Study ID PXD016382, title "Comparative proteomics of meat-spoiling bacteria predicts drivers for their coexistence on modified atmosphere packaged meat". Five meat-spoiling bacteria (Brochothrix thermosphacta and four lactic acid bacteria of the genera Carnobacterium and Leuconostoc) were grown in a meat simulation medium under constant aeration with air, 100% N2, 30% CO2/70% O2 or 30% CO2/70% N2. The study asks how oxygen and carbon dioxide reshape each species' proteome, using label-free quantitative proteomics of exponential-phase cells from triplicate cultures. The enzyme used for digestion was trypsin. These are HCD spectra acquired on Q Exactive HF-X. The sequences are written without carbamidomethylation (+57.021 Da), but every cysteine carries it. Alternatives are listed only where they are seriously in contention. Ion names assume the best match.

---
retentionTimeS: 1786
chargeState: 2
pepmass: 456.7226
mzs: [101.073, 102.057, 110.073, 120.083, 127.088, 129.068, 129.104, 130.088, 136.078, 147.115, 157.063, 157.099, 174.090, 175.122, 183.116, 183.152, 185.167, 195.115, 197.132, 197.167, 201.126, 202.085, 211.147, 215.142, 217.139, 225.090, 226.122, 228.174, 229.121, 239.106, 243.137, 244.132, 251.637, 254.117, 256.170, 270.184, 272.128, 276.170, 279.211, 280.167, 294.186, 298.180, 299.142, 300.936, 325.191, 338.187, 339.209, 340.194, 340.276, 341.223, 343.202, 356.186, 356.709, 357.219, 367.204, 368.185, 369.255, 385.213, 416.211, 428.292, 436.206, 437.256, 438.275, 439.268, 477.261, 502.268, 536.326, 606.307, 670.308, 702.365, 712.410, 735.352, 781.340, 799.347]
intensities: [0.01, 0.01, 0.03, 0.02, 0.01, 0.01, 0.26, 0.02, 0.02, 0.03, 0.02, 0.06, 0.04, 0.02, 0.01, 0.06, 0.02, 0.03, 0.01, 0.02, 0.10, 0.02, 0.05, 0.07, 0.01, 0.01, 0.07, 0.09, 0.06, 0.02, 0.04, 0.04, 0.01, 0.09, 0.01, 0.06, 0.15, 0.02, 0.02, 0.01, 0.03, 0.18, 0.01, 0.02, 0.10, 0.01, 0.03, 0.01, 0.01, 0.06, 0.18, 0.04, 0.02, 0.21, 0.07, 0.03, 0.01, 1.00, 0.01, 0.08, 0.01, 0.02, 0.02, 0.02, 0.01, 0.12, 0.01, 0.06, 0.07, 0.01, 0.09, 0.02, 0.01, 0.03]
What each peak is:
215.142	a2
670.308	y5
606.307	y5-CH4SO
243.137	b2
799.347	y6
175.122	y1
120.083	immonium F
735.352	y6-CH4SO
102.057	immonium E
781.340	y6-H2O
436.206	y3
Ranking:
1. IESFM(+15.99)NR (high, 90%)
Modifications: oxidation on M5; Formula: C38H61N11O13S; Mass error: +14.8 ppm; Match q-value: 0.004; Species: Carnobacterium maltaromaticum; Precursor neutral mass: 911.431 Da